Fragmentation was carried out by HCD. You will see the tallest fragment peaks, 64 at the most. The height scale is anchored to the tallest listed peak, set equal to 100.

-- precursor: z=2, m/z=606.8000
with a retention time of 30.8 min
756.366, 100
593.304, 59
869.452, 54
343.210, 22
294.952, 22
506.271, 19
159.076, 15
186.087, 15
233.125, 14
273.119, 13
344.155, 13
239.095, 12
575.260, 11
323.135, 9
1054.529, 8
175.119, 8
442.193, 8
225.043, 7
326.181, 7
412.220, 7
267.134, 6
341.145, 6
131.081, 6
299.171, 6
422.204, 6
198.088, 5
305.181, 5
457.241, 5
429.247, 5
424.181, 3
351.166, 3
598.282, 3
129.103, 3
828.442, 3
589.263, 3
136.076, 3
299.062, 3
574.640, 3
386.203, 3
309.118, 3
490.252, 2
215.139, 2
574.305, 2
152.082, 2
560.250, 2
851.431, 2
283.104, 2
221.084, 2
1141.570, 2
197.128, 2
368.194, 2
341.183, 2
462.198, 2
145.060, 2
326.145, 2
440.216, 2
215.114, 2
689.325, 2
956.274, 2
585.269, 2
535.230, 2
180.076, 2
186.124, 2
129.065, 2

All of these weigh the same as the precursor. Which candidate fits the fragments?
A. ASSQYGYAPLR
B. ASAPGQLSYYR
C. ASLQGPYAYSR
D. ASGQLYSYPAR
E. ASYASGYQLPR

(D)
Matched b and y fragment ions: 4 for A, 4 for B, 6 for C, 11 for D and 4 for E.

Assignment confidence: 90%
Assigned peaks: {"y1": 175.119, "y3": 343.210, "y4": 506.271, "y5": 593.304, "y6": 756.366, "y7": 869.452, "y9": 1054.529, "y10": 1141.570, "b2": 159.076, "b4": 344.155, "b5": 457.241, "y3-NH3": 326.181, "y7-H2O": 851.431, "y8-H2O(2+)": 490.252, "b3-H2O": 198.088, "b4-H2O": 326.145, "b5-NH3": 440.216, "b7-H2O": 689.325, "a2": 131.081, "a5": 429.247, "parent-NH3(2+)": 598.282, "SG internal": 145.060, "GQ internal": 186.087, "SGQ internal": 273.119, "GQL internal": 299.171, "SGQL internal": 386.203, "imm Y": 136.076}